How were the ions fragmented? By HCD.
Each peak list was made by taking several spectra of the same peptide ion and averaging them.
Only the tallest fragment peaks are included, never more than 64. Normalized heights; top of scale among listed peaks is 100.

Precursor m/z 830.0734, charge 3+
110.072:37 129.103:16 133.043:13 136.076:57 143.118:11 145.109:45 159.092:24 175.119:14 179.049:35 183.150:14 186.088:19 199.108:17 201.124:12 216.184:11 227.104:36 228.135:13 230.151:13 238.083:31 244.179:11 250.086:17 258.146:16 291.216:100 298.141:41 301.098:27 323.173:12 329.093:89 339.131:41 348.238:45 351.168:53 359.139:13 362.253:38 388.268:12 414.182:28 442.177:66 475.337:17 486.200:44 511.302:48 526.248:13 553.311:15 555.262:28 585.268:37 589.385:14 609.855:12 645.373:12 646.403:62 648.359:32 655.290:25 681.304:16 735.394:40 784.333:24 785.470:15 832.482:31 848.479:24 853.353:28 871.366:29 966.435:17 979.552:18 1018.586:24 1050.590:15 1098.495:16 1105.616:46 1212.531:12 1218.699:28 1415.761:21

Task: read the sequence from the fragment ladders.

Precursor neutral mass is 2487.198 Da (m/z 830.0734, charge state 3+).

y series read C-terminus first; origin at water plus a proton (19.018):
y1 291.216: +272.198 = K(+144.10)
y2 362.253: +71.037 = A
y3 475.337: +113.084 = L/I
y4 589.385: +114.048 = N
y5 646.403: +57.018 = G
y6 832.482: +186.079 = W
y7 979.552: +147.070 = F
y8 1050.590: +71.038 = A
The gap from the last y ion to the whole peptide (MH+) is 1437.62, which corresponds to an unread stretch

b series, read from the N-terminus, beginning at a proton (1.007):
b? 526.248: +525.241 = an unread stretch
b? 655.290: +129.042 = E
b? 784.333: +129.043 = E
b? 871.366: +87.033 = S
b? 1098.495: +227.129 = possibly A + R, or L/I + N, or Q + V (order not shown)
b? 1212.531: +114.036 = N

From b 1212.531, y 1050.590 and the neutral mass: 226.09 = possibly E + P (order not shown)

That gives (525.241 Da)EES(227.129 Da)N(226.09 Da)AFWGNLAK[+144.1021]; these steps do not settle the rest. I and L are not distinguished.

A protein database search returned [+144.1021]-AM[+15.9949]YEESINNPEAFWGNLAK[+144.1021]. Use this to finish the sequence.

525.241: [+144.1021]-AM[+15.9949]Y, 525.238 by calculation
227.129: IN, 227.127 by calculation
226.09: PE, 226.095 by calculation
Total: 2487.198 Da calculated, 2487.198 Da from the precursor.

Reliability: high
Assignments:
| m/z | ion |
|---|---|
| 291.216 | y1 |
| 646.403 | y5 |
| 136.076 | immonium Y |
| 145.109 | intact tag |
| 298.141 | internal PEA |
| 362.253 | y2 |
| 832.482 | y6 |
| 871.366 | b6 |
| 853.353 | b6-H2O |
| 655.290 | b4 |
| 159.092 | immonium W |
| 784.333 | b5 |
| 979.552 | y7 |
| 966.435 | b7-H2O |
| 475.337 | y3 |
| 1098.495 | b8 |
| 1050.590 | y8 |
| 589.385 | y4 |
| 526.248 | b3 |
| 1212.531 | b9 |